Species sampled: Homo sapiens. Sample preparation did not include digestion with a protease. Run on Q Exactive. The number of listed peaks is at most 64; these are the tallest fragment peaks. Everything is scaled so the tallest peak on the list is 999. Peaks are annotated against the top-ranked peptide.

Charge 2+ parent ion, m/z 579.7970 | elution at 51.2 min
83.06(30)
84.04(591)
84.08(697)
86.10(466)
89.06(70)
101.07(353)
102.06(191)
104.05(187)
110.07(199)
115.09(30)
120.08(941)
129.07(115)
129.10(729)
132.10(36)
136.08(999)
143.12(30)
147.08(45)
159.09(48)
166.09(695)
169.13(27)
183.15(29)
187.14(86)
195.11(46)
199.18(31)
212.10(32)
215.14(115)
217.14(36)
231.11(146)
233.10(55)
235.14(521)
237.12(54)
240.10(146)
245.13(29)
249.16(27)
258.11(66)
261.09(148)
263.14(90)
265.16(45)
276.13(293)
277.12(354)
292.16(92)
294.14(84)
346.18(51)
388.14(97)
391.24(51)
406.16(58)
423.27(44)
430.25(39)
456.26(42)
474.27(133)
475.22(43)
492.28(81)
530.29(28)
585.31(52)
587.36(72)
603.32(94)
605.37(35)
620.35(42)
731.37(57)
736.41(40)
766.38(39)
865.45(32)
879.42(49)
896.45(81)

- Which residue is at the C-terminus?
  F = phenylalanine.

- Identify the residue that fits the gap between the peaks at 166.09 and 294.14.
  A residue mass of 128.06, that of glutamine (Q), matches the observed gap of 128.05.

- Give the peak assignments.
  166.09 [y1] | 294.14 [y2] | 896.45 [y7] | 263.14 [b2] | 391.24 [b3] | 492.28 [b4] | 605.37 [b5] | 736.41 [b6] | 865.45 [b7] | 276.13 [y2-H2O] | 277.12 [y2-NH3] | 406.16 [y3-NH3] | 879.42 [y7-NH3] | 474.27 [b4-H2O] | 587.36 [b5-H2O] | 235.14 [a2] | 187.14 [internal-TI-CO] | 215.14 [internal-TI] | 217.14 [internal-IM-CO] | 233.10 [internal-ME-CO] | 240.10 [internal-EQ-H2O] | 245.13 [internal-IM] | 258.11 [internal-EQ] | 261.09 [internal-ME] | 292.16 [internal-YK] | 346.18 [internal-TIM] | 84.04 [E-H2O immonium] | 84.08 [K-NH3 immonium] | 86.10 [L/I immonium] | 101.07 [Q immonium] | 102.06 [E immonium] | 104.05 [M immonium] | 120.08 [F immonium] | 136.08 [Y immonium]

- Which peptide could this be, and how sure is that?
  1. VYKTIMEQF (99%)